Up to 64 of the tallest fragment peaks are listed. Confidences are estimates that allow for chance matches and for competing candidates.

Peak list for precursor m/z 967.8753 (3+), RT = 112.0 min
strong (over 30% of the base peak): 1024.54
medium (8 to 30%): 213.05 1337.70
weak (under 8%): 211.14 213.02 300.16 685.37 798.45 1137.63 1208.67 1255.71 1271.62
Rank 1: VLKPAASTLAGVM[Oxidation]PLVEALPEILGEGGPR
Probability: 0.90
PTMs: oxidation on M13
Monoisotopic mass: 2900.6045 Da
Explained intensity: 90%
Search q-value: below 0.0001
Neutral mass: 2900.604 Da
Order not fixed by the main ion series: V1-M13, P14-V16, P20-E21, L23-R29
Peak identities:
y(10): 1024.54
y(13): 1337.70
y(11): 1137.63
y(8): 798.45
b(13): 1255.71
y(12): 1208.67
y(7): 685.37
int(VEA): 300.16
b(4)-NH3++: 211.14

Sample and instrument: Source organism: Microbacterium sp. Experimental condition: strain: HG3. Peptides were generated by digestion with trypsin. What were the spectra measured on? Q Exactive HF.